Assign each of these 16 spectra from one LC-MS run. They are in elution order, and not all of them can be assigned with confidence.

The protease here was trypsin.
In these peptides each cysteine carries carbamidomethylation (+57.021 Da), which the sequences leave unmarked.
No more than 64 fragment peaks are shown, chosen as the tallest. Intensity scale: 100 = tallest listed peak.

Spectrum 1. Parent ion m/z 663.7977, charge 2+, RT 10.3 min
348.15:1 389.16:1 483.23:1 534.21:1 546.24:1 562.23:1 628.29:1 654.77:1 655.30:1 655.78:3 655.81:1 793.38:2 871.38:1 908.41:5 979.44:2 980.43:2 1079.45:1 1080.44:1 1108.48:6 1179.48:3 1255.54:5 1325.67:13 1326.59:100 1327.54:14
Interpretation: AFEADEREMTK (very strong, 99%)
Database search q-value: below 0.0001 | Order not fixed by the main ion series: E6-M9, T10-K11
Matched peaks: 1326.59 (precursor); 1108.48 (y9); 908.41 (y7); 1255.54 (y10); 793.38 (y6); 979.44 (y8); 655.81 (precursor-NH3^2 M+1); 534.21 (b5); 655.30 (precursor-NH3^2); 546.24 (y9-NH3^2); 348.15 (b3); 628.29 (y10^2); 1079.45 (b9)

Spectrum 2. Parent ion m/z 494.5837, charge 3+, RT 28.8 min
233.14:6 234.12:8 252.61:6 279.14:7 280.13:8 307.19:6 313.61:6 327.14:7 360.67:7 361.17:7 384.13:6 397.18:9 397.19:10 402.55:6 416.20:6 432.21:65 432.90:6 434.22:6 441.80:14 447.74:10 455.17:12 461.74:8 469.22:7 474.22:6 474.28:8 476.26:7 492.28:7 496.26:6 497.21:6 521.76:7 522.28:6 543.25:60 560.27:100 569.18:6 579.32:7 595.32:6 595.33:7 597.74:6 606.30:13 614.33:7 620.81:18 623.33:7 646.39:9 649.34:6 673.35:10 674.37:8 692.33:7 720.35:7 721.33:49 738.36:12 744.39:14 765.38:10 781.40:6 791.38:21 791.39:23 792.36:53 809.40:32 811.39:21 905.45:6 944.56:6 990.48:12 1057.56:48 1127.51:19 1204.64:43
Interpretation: QIIHMDAIQAEGR (very strong, 99%)
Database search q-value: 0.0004 | Order not fixed by the main ion series: Q1-I2, A10-R13
Matched peaks: 560.27 (y5); 432.21 (y4); 543.25 (y5-NH3); 792.36 (b7-NH3); 721.33 (b6-NH3); 809.40 (b7); 791.39 (b7-H2O); 1127.51 (y10); 620.81 (y11^2); 744.39 (y7); 606.30 (b5-NH3); 990.48 (y9); 455.17 (int(HMDA)); 738.36 (b6); 673.35 (y6); 474.28 (b4-H2O); 461.74 (b8^2); 623.33 (b5); 720.35 (b6-H2O); 595.33 (a5); 361.17 (b6-NH3^2); 360.67 (b6-H2O^2); 492.28 (b4); 781.40 (a7); 905.45 (b8-NH3); 384.13 (int(HMD))

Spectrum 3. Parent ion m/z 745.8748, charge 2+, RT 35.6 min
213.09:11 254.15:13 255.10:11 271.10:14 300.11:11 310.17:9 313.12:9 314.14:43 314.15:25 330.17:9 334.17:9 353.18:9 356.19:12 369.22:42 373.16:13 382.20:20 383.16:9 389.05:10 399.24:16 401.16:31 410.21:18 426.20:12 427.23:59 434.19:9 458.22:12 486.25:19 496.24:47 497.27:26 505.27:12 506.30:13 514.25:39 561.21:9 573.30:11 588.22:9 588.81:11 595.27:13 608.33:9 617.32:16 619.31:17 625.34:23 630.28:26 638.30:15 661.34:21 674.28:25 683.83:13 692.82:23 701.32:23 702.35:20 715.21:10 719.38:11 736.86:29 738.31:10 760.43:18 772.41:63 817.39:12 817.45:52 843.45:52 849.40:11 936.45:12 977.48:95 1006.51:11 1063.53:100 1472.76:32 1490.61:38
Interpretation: SPDTICGTVSNIAR (strong, 90%)
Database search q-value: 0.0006 | Order not fixed by the main ion series: P2-D3, T8-R14
Matched peaks: 977.48 (y9); 817.45 (y8); 496.24 (b5-H2O); 514.25 (b5); 401.16 (b4); 736.86 (precursor-H2O^2); 674.28 (b6); 702.35 (y13^2); 486.25 (a5); 760.43 (y7); 300.11 (b3); 383.16 (b4-H2O)

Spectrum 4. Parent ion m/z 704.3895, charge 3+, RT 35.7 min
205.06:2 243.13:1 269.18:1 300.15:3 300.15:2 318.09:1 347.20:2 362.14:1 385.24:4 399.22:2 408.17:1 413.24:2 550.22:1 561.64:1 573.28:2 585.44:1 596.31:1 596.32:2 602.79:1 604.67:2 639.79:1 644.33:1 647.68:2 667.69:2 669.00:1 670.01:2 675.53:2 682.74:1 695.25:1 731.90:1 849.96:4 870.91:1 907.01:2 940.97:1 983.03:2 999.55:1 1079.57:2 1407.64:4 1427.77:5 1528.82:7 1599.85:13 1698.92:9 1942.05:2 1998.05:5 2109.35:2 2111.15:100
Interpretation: LGELVATHVIPRPHTDVEK (strong, 90%)
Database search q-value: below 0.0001 | Order not fixed by the main ion series: G2-E3, H8-V9, I10-E18
Matched peaks: 2111.15 (precursor); 1599.85 (y14); 1698.92 (y15); 1528.82 (y13); 1998.05 (y18); 1427.77 (y12); 849.96 (y15^2); 300.15 (b3); 399.22 (int(GELV)); 604.67 (y16^3); 983.03 (b18^2); 413.24 (b4); 573.28 (y5-H2O); 596.32 (y10^2); 999.55 (y18^2)

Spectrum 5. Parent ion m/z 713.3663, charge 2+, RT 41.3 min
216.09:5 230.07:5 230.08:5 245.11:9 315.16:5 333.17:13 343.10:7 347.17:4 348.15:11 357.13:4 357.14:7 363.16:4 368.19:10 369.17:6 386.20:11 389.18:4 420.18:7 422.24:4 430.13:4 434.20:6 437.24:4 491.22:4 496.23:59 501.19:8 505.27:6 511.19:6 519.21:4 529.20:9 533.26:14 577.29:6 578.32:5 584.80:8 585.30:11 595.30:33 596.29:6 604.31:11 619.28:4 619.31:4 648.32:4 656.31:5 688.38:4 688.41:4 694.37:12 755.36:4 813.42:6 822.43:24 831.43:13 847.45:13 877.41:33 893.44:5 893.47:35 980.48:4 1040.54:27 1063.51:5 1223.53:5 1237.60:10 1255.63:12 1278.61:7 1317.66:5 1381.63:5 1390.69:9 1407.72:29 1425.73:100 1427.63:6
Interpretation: LGSQFAQVVYEGK (very strong, 99%)
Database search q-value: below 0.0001 | Order not fixed by the main ion series: L1-G2, E11-K13
Matched peaks: 1425.73 (precursor); 496.23 (y4); 893.47 (y8); 595.30 (y5); 1040.54 (y9); 822.43 (y7); 533.26 (b5); 831.43 (b8); 333.17 (y3); 1255.63 (y11); 694.37 (y6); 386.20 (b4); 585.30 (y10^2 M+1); 604.31 (b6); 368.19 (b4-H2O); 1237.60 (y11-H2O); 584.80 (y10^2); 420.18 (int(GSQF)); 813.42 (b8-H2O); 577.29 (y5-H2O); 434.20 (int(SQFA)); 505.27 (a5); 369.17 (b4-NH3); 216.09 (int(SQ)); 315.16 (y3-H2O); 619.31 (y11-H2O^2); 363.16 (int(SQF)); 347.17 (int(QFA)); 648.32 (y12-NH3^2)

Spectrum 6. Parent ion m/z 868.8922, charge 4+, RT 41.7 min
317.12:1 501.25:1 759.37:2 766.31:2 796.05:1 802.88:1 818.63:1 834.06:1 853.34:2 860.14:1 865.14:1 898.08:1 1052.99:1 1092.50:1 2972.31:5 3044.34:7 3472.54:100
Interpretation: AMNIAGEQYAKDHEGFKVDVVETSSDDCQTK (weak, 60%); or anything else (weak, 40%)
Matched peaks: 3472.54 (precursor); 2972.31 (y26); 766.31 (y6); 853.34 (y7); 501.25 (b5); 1052.99 (b19^2); 317.12 (b3)

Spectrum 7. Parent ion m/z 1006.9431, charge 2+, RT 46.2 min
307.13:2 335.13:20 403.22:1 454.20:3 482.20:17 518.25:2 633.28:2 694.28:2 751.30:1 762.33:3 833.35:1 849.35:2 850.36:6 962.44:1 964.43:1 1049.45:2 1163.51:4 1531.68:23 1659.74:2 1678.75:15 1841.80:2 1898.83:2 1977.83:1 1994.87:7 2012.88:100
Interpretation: NGYFPDGVNSLSEDDGQAK (very strong, 99%)
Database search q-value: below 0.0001 | Order not fixed by the main ion series: P5-D6, G16-K19
Matched peaks: 2012.88 (precursor); 1531.68 (y15); 335.13 (b3); 482.20 (b4); 1678.75 (y16); 850.36 (b8); 1163.51 (y11); 762.33 (y7); 454.20 (a4); 849.35 (y8); 518.25 (y5); 1898.83 (y18); 633.28 (y6); 694.28 (b6); 1841.80 (y17); 307.13 (a3); 1049.45 (y10); 833.35 (b8-NH3); 403.22 (y4); 962.44 (y9); 751.30 (b7); 964.43 (b9)

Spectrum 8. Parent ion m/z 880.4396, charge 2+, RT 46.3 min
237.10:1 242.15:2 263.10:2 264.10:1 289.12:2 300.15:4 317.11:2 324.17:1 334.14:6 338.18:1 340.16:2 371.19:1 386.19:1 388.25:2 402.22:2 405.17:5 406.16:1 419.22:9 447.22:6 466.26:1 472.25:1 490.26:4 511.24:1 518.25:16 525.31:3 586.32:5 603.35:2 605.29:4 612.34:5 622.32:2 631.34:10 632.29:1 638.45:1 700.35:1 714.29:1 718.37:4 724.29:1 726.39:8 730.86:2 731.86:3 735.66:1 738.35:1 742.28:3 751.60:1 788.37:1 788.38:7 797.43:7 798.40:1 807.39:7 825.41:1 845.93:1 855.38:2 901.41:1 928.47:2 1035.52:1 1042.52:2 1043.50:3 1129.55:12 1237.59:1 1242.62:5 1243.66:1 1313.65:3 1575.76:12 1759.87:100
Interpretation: AIDFALSNMANSHIQK (very strong, 99%)
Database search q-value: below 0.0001 | Order not fixed by the main ion series: A1-I2, I14-Q15
Matched peaks: 1759.87 (precursor); 518.25 (b5); 1129.55 (y10); 1575.76 (y14); 631.34 (b6); 419.22 (a4); 726.39 (y6); 797.43 (y7); 807.39 (b15^2); 788.38 (y14^2); 334.14 (int(DFA)); 447.22 (b4); 1242.62 (y11); 612.34 (y5); 718.37 (b7); 490.26 (a5); 1313.65 (y12); 525.31 (y4); 603.35 (a6); 730.86 (y13^2); 928.47 (y8); 388.25 (y3); 1042.52 (y9); 338.18 (int(SHI)); 700.35 (b7-H2O); 798.40 (b15-H2O^2)

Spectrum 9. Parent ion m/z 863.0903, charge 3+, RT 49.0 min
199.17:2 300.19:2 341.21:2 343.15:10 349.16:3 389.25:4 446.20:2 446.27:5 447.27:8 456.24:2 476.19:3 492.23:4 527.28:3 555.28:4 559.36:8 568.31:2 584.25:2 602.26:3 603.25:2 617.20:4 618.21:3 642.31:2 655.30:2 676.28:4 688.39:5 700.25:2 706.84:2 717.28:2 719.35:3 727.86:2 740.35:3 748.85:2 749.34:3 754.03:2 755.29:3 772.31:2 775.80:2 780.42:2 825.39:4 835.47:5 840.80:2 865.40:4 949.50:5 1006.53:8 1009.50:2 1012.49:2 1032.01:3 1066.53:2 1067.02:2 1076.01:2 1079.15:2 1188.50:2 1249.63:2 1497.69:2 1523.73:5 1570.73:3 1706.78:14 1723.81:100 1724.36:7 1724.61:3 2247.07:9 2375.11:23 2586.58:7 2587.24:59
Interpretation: IVQDADFIYREEVDNAAAEYKK (strong, 90%)
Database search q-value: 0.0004 | Order not fixed by the main ion series: I1-V2, F7-E12, D14-N15, A16-K22
Matched peaks: 2587.24 (precursor); 2375.11 (y20); 2247.07 (y19); 740.35 (b12^2); 527.28 (b5); 780.42 (y7); 642.31 (b6); 456.24 (b4); 1009.50 (y9); 1066.53 (y18^2)

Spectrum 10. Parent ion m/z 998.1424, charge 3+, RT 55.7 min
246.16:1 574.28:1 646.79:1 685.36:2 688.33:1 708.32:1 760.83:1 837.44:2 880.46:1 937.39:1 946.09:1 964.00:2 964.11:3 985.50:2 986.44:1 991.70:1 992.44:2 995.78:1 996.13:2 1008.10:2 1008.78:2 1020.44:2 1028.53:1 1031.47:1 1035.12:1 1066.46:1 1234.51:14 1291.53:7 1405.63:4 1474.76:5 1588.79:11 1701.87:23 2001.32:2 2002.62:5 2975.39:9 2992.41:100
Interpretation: AKQQLDAGATYLDVNIGPAENDGEDLM[Oxidation]K (strong, 90%)
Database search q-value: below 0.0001 | Order not fixed by the main ion series: A1-Y11, L12-V14, P18-A19, N21-D22, G23-K28
Matched peaks: 2992.41 (precursor); 1701.87 (b16); 1234.51 (y11); 1588.79 (b15); 1291.53 (y12); 1474.76 (b14); 964.00 (b19^2); 937.39 (y8); 708.32 (y6); 1028.53 (b20^2); 574.28 (b11^2); 1066.46 (y9)

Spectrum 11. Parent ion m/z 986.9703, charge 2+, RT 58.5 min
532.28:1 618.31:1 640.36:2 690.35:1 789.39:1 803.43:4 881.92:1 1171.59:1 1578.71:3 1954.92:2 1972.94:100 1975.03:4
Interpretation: [Gln->pyro-Glu]-QVAIHSAEMVDYLNNTGK (weak, 60%); or anything else (weak, 40%)
Matched peaks: 1972.94 (precursor); 1578.71 (y14); 532.28 (b5); 690.35 (b7); 881.92 (y16^2)

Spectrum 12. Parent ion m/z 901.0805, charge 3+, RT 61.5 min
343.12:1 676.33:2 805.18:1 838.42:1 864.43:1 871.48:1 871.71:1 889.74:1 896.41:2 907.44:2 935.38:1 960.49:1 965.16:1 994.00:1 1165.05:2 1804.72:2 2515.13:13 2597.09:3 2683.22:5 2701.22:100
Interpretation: SVEGNDDWANDASDKFVTNGAFTLK (weak, 60%); or anything else (weak, 40%)
Matched peaks: 2701.22 (precursor); 2515.13 (y23); 1165.05 (y21^2); 864.43 (y16^2)

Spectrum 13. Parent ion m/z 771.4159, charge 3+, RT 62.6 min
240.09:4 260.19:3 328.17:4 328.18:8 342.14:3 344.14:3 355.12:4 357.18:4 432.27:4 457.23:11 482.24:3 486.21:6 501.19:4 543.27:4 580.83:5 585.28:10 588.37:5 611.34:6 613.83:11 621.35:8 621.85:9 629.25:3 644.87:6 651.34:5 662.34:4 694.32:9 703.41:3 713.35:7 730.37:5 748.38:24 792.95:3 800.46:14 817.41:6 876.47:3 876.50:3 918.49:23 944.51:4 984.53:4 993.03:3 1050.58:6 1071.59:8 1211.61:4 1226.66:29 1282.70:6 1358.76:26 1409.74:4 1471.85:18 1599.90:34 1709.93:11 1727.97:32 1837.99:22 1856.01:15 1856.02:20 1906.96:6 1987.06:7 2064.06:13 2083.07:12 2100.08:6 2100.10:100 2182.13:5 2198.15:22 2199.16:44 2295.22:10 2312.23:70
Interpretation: IVDEQQQLAQGIIKPDEFIK (very strong, 99%)
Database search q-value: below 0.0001 | Order not fixed by the main ion series: A9-I13, D16-K20
Matched peaks: 2100.10 (y18); 2199.16 (y19); 1599.90 (y14); 1727.97 (y15); 1358.76 (y12); 748.38 (y6); 1837.99 (y16-H2O); 1856.02 (y16); 1471.85 (y13); 800.46 (y14^2); 2083.07 (y18-NH3); 1709.93 (y15-H2O); 457.23 (b4); 585.28 (b5); 328.18 (b3); 713.35 (b6); 651.34 (y5); 2182.13 (y19-NH3); 730.37 (y6-H2O); 984.53 (y17-NH3^2); 501.19 (int(DEQQ)); 876.50 (y7); 993.03 (y17^2)

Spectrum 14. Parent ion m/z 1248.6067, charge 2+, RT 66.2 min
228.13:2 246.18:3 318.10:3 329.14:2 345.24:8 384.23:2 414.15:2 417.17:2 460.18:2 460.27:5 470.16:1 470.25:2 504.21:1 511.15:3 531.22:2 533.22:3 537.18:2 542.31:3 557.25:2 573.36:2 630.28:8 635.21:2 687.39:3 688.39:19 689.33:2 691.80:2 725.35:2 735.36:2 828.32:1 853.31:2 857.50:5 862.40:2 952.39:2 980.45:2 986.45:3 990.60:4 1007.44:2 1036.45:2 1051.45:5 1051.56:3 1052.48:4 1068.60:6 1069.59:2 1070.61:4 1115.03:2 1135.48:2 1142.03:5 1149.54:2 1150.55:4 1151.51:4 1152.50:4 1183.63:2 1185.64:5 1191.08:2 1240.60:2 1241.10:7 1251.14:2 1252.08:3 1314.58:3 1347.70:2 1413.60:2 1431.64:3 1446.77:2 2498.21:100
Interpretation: VVAMNDSNGYVYDPNGINLDVVK (strong, 90%)
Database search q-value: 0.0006 | Order not fixed by the main ion series: A3-D6, S7-Y10, V11-Y12, P14-N15, G16-I17, V22-K23
Matched peaks: 345.24 (y3); 630.28 (b6); 1068.60 (y10); 1051.45 (b10); 857.50 (y8); 460.27 (y4); 246.18 (y2); 687.39 (y6); 1051.56 (y10-NH3); 1183.63 (y11); 1149.54 (y21^2); 573.36 (y5)

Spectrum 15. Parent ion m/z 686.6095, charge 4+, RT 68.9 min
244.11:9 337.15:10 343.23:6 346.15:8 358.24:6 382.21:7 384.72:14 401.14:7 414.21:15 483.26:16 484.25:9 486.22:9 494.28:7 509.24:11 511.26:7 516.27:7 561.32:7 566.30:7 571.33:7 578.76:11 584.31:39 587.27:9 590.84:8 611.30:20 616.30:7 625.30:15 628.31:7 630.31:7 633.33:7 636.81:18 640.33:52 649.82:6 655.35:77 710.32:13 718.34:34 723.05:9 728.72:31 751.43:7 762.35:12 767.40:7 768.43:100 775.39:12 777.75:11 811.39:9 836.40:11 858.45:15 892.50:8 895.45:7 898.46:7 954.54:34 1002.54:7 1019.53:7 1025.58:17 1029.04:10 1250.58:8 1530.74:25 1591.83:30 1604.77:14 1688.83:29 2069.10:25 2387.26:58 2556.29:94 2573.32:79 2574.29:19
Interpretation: AVWGFNGTERPGAVYLASVLATHAQK (strong, 90%)
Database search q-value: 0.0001 | Order not fixed by the main ion series: A1-V2, G4-N6, G7-G12, A13-L16, S18-V19, H23-K26
Matched peaks: 768.43 (y7); 2556.29 (y24-NH3); 2573.32 (y24); 655.35 (y6); 2387.26 (y23); 584.31 (y5); 954.54 (y9); 2069.10 (y20); 636.81 (b12^2); 1025.58 (y10); 483.26 (y4); 858.45 (y24^3); 384.72 (y7^2); 244.11 (int(WG)); 895.45 (b17^2); 561.32 (y11-NH3^2); 566.30 (y5-H2O); 628.31 (b12-NH3^2)

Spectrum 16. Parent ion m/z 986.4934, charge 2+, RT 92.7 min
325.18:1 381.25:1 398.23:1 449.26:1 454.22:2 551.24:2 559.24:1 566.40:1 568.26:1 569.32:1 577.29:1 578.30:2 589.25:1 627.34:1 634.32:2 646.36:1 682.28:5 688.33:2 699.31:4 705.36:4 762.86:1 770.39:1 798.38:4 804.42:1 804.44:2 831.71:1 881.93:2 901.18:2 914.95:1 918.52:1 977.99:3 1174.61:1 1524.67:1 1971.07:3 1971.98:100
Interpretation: PINENMVQEIVQEVMAK (strong, 90%)
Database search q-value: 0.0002 | Order not fixed by the main ion series: P1-N3, Q8-I10, E13-K17
Matched peaks: 1971.98 (precursor); 682.28 (b6-NH3); 798.38 (b7); 705.36 (y6); 699.31 (b6); 977.99 (precursor-NH3^2); 454.22 (b4); 551.24 (b5-NH3); 688.33 (y6-NH3); 804.42 (y7); 1174.61 (y10); 568.26 (b5); 577.29 (y5); 325.18 (b3)